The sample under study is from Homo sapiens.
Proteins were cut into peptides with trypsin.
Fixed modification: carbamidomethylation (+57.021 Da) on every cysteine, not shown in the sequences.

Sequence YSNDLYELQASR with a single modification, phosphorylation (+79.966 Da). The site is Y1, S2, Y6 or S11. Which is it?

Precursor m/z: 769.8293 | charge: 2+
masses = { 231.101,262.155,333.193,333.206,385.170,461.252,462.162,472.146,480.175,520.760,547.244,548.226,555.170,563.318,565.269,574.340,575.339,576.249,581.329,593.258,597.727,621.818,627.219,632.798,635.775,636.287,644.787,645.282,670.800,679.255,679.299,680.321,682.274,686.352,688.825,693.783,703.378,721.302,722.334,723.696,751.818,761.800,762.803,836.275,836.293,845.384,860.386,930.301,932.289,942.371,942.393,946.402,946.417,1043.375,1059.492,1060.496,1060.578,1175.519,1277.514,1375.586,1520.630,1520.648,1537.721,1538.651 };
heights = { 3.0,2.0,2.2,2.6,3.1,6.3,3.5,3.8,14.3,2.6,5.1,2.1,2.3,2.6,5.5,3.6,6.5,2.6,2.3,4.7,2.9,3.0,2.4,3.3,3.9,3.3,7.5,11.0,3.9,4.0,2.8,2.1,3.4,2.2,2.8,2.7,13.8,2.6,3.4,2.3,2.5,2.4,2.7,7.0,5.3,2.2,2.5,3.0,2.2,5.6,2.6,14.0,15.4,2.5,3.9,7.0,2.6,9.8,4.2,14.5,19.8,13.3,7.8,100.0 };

The modified site is Y6, giving YSNDLY(+79.97)ELQASR. Ion evidence (b4+ at 480.175, y10++ at 644.787 and y7+ at 946.402) fits Y6, not S2. It is Y6, and not Y1, that fits b4+ at 480.175, y7+ at 946.402 and y11+ at 1375.586. Judged by y4+ at 461.252, y6+ at 703.378 and b6+ at 836.293, the fit is to Y6 and not to S11.

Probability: 99%
Explained peaks: 1375.586 [y11+], 480.175 [b4+], 946.402 [y7+], 703.378 [y6+], 644.787 [y10++], 461.252 [y4+], 565.269 [a5+], 836.293 [b6+], 593.258 [b5+], 1277.514 [b10+], 635.775 [y10-H2O++], 1059.492 [y8+], 574.340 [y5+], 462.162 [b4-H2O+], 679.299 [y11-H2O++], 333.193 [y3+], 686.352 [y6-NH3+], 262.155 [y2+]